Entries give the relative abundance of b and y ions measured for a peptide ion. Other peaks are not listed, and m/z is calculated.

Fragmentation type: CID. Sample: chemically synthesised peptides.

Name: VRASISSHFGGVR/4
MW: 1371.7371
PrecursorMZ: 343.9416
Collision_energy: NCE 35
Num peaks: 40
128.592 1 b2++
164.111 1 b3++
166.108 1 y3++
175.119 1 y1
194.619 1 y4++
207.627 7 b4++
224.791 1 y6+++
253.801 1 y7+++
256.177 1 b2
264.169 6 b5++
268.153 2 y5++
274.187 1 y2
280.156 1 b8+++
282.812 20 y8+++
307.685 3 b6++
320.507 6 y9+++
327.214 2 b3
331.209 1 y3
336.682 6 y6++
348.186 1 b10+++
351.201 1 b7++
367.193 1 b11+++
373.196 1 y11+++
380.198 20 y7++
388.230 3 y4
400.216 1 b12+++
414.246 19 b4
419.730 5 b8++
423.714 100 y8++
425.230 3 y12+++
480.257 9 y9++
527.330 5 b5
535.299 1 y5
550.286 1 b11++
559.291 1 y11++
599.820 1 b12++
614.362 1 b6
637.342 1 y12++
672.358 1 y6
701.394 1 b7

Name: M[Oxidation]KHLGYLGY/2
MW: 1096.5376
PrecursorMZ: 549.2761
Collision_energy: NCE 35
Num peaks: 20
182.081 22 y1
239.103 42 y2
276.138 15 b2
292.155 1 b5++
352.187 28 y3
373.686 8 b6++
413.197 11 b3
430.228 100 b7++
458.739 92 b8++
475.758 1 y8++
515.250 7 y4
526.281 80 b4
572.271 12 y5
583.302 12 b5
685.356 12 y6
746.365 50 b6
822.414 35 y7
859.449 56 b7
916.471 17 b8
950.509 2 y8

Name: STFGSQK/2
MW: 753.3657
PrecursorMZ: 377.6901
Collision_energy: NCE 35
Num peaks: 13
147.113 2 y1
189.087 32 b2
210.116 1 y4++
275.171 1 y2
283.650 14 y5++
334.174 3 y6++
336.155 3 b3
393.177 1 b4
419.225 19 y4
480.209 1 b5
566.293 100 y5
608.267 1 b6
667.341 1 y6